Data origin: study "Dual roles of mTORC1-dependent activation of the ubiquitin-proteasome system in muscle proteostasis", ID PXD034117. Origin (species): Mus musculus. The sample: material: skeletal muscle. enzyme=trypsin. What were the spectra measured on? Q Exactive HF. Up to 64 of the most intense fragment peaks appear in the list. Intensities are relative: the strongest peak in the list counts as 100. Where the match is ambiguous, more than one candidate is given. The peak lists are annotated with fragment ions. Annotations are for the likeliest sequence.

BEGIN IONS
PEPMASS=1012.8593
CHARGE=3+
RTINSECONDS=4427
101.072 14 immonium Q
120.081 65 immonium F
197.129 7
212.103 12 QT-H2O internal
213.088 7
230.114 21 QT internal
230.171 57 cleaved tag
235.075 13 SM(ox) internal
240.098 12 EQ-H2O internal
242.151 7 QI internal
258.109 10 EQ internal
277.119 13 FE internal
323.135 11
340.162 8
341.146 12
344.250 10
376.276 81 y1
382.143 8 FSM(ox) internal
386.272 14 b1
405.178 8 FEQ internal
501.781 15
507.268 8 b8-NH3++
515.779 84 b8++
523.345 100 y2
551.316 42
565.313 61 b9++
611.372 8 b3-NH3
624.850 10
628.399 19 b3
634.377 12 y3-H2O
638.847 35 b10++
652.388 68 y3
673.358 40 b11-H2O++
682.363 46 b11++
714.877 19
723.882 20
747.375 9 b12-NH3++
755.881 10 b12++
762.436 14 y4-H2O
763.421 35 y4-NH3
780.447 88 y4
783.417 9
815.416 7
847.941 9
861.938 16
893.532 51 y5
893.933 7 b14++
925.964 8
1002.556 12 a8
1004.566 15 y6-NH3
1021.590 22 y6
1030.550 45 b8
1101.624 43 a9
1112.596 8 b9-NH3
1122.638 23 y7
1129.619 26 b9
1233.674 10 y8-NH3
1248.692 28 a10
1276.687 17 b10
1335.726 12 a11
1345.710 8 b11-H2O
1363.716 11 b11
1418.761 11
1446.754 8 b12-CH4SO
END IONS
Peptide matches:
* (tmt)-RIEGGSSNVFSM(ox)FEQTQIQEFK(tmt) (secure, 99%)
Modified residues: a TMT 6/10/11-plex tag on the N-terminus, oxidation on M12 and a TMT 6/10/11-plex tag on K22 | Molecular formula: C128[13C]8H212N32[15N]2O42S | Calculated monoisotopic mass: 3035.5428 Da | Cleavages seen: 15 of 21 | Measured neutral mass: 3035.556 Da